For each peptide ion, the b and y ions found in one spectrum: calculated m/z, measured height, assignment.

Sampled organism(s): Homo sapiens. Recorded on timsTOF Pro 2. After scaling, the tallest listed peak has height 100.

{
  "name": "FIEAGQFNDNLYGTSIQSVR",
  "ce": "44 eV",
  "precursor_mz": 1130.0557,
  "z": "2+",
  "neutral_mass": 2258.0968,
  "productMz": [390.202,489.278,518.261,646.320,689.394,790.442,793.388,847.463,1010.527,1022.458,1123.611,1237.654,1249.585,1352.680,1466.723,1469.670],
  "h": [72,49,75,100,14,53,12,90,40,66,12,11,62,40,60,28],
  "assignment": ["b3","y4","b5","b6","y6","y7","b7","y8","y9","b9","y10","y11","b11","y12","y13","b13"]
}

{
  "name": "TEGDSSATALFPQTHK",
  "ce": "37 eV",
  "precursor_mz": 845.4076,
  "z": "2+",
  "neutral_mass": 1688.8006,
  "productMz": [385.219,403.146,490.178,610.331,757.399,820.332,870.483,933.416,941.520,1042.568,1080.484,1287.669,1459.718],
  "h": [100,96,56,62,62,22,33,64,23,26,34,11,23],
  "assignment": ["y3","b4","b5","y5","y6","b9","y7","b10","y8","y9","b11","y12","y14"]
}

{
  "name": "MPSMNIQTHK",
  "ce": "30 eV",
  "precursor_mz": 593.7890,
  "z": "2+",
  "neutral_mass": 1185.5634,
  "productMz": [284.172,316.133,385.219,447.173,513.278,561.216,626.362,674.300,740.405,802.359,871.445,903.406,958.477,1040.465,1055.530],
  "h": [40,90,66,68,61,98,22,26,90,63,100,52,40,40,42],
  "assignment": ["y2","b3","y3","b4","y4","b5","y5","b6","y6","b7","y7","b8","y8","b9","y9"]
}

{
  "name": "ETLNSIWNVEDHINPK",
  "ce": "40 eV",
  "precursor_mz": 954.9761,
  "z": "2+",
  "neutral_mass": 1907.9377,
  "productMz": [244.166,458.225,545.257,608.352,658.341,844.420,852.421,951.489,958.463,1065.532,1451.728],
  "h": [100,83,41,94,88,33,72,80,55,69,20],
  "assignment": ["y2","b4","b5","y5","b6","b7","y7","y8","b8","y9","y12"]
}

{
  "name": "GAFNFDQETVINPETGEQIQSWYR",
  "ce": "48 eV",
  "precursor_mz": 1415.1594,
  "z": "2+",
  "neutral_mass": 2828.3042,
  "productMz": [524.262,537.246,652.273,739.352,852.436,909.374,980.495,1010.421,1109.490,1222.574,1267.607,1336.617,1493.702,1607.745],
  "h": [66,65,37,27,96,100,34,27,48,28,61,42,53,47],
  "assignment": ["y3","b5","b6","y5","y6","b8","y7","b9","b10","b11","y10","b12","y12","y13"]
}

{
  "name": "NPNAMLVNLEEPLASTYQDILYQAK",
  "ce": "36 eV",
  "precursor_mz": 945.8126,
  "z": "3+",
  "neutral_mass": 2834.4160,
  "productMz": [346.208,509.272,528.224,621.822,622.356,641.308,665.338,700.856,735.440,740.376,805.925,850.467,854.419,934.967,967.503,978.525,1048.531,1096.546,1098.065,1141.589,1154.607,1225.588,1242.636,1255.646,1329.668,1400.706],
  "h": [62,46,78,100,54,47,54,36,29,35,96,43,49,45,22,46,32,9,52,40,10,39,9,47,24,26],
  "assignment": ["y3","y4","b5","y10++","y5","b6","y11++","y12++","y6","b7","y14++","y7","b8","y16++","b9","y8","y18++","b10","y19++","y9","y20++","b11","y10","y22++","y11","y12"]
}

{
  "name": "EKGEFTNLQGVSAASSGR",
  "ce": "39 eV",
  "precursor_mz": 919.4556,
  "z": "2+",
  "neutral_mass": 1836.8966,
  "productMz": [258.145,444.209,591.277,734.379,791.401,919.452,919.459,1047.510,1203.600,1247.634],
  "h": [18,23,9,25,7,100,51,21,11,17],
  "assignment": ["b2","b4","b5","y8","y9","b8","y10","b9","b11","y13"]
}

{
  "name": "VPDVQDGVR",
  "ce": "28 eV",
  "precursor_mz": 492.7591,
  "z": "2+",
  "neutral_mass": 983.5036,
  "productMz": [312.155,331.209,411.224,446.236,539.282,574.294,654.309,673.363,711.331,788.390,810.399,885.442],
  "h": [11,9,6,23,4,31,3,41,7,100,5,53],
  "assignment": ["b3","y3","b4","y4","b5","y5","b6","y6","b7","y7","b8","y8"]
}

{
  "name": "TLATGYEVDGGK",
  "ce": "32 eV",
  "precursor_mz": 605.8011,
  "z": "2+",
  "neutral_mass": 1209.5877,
  "productMz": [261.156,286.176,376.183,475.251,604.294,607.309,767.357,824.378,835.420,925.426,996.463,1007.468,1064.490,1109.547],
  "h": [35,30,25,15,54,32,39,100,27,87,39,16,14,56],
  "assignment": ["y3","b3","y4","y5","y6","b6","y7","y8","b8","y9","y10","b10","b11","y11"]
}

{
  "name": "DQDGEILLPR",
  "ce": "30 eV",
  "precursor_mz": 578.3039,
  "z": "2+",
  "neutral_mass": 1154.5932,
  "productMz": [244.093,272.172,359.120,385.256,416.141,498.340,545.184,611.424,658.268,740.466,771.352,797.488,884.436,912.515],
  "h": [33,54,21,52,16,94,42,80,35,53,37,37,13,100],
  "assignment": ["b2","y2","b3","y3","b4","y4","b5","y5","b6","y6","b7","y7","b8","y8"]
}

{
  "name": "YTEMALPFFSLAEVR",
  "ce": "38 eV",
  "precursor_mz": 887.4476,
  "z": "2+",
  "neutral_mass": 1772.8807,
  "productMz": [403.230,474.267,525.201,596.238,674.383,709.323,806.375,821.452,968.520,1065.573,1100.512,1178.657,1249.694,1380.734],
  "h": [39,39,28,52,31,100,29,59,41,49,37,30,16,24],
  "assignment": ["y3","y4","b4","b5","y6","b6","b7","y7","y8","y9","b9","y10","y11","y12"]
}